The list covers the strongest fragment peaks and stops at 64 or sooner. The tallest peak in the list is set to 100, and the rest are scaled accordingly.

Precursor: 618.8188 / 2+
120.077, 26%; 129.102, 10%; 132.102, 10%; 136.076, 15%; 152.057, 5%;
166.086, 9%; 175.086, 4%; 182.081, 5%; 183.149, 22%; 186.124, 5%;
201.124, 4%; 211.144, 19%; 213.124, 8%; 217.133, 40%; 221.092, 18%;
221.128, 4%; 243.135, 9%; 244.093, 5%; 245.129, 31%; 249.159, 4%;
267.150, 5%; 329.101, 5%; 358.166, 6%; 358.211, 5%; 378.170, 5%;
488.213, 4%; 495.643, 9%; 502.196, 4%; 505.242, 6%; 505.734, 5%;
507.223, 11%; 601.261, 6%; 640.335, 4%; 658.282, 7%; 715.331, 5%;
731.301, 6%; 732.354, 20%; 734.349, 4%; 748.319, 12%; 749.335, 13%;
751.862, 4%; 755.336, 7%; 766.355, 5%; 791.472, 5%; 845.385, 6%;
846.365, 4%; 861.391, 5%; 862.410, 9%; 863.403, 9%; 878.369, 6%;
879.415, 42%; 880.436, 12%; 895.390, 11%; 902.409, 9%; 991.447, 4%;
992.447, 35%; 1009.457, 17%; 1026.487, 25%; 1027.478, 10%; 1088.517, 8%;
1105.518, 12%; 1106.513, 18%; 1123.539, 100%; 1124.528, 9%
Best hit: IPFFDNKNEL [0.99]
Formula: C58H85N13O17 | Calculated mass: 1235.6186 Da | Precursor mass error: +3.6 ppm | Protein: Sterile alpha motif domain-containing protein 9 (SAMD9, Q5K651) | Residues: 1214-1223
Explained peaks: 132.102 [y1] | 183.149 [a2] | 211.144 [b2] | 217.133 [PF-28 internal] | 243.135 [y2-18] | 244.093 [NE internal] | 245.129 [PF internal] | 358.211 [b3] | 505.242 [FDNK internal] | 507.223 [PFFD internal] | 715.331 [y6-17] | 732.354 [y6] | 734.349 [b6] | 879.415 [y7] | 1009.457 [y8-17] | 1026.487 [y8] | 1105.518 [b9] | 1106.513 [y9-17] | 1123.539 [y9]

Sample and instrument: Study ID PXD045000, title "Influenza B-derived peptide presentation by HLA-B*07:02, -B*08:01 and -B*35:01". The sample analysed here came from Homo sapiens. The sample: strain: C1R.B*35:01; material: B-lymphoblastoid cells; genotype: transfected with HLA-B*35:01; treatment: uninfected; extract: HLA class I peptides immunopurified with W6/32 antibody; fraction: pool 7. Data were acquired on peptides that had not been treated with a protease. Instrument used: Q Exactive.